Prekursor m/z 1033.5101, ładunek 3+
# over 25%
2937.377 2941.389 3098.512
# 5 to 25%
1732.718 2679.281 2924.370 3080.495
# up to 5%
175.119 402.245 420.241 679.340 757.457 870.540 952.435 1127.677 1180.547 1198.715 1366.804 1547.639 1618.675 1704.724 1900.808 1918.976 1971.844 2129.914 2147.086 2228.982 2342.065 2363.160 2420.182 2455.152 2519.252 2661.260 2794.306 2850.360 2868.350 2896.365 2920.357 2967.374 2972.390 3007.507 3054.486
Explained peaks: none made
Sequence: no peptide assigned
Observed mass: 3097.508 Da

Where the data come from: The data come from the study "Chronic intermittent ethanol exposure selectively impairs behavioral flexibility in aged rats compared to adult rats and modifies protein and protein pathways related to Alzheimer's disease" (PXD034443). Taxon: Rattus norvegicus. enzyme=trypsin. Spectra from Q Exactive HF.